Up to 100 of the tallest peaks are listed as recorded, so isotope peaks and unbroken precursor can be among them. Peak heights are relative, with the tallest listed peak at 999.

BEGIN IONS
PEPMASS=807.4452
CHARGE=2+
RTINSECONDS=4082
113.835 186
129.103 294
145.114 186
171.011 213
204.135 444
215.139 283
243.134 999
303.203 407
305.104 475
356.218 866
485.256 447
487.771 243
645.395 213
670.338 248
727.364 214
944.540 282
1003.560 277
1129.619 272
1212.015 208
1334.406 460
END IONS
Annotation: 204.14 = y2; 303.20 = y3; 645.40 = y7; 944.54 = y10; 1129.62 = y12; 243.13 = b2; 356.22 = b3; 485.26 = b4; 670.34 = b6; 727.36 = b7; 129.10 = y1-H2O; 215.14 = a2
Sequence: (+27.99)-TIIENAGLEGSVVVGK (90%)
Modifications: formylation on the N-terminus
Mass error: +5.4 ppm
Share of listed intensity explained: 69%
Source protein: Heat shock protein 60 (SMACR_02337, A0A8S8ZTK5)
Taxon: Sordaria macrospora
Residues whose order the peaks leave open: T1-I2, N5-A6, L8-E9, G10-V13, G15-K16

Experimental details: Sample: Sordaria macrospora. The sample: genotype: wild type; medium: SWG medium. Proteins were digested with trypsin. The spectra come from Q Exactive HF, and fragmentation was by HCD.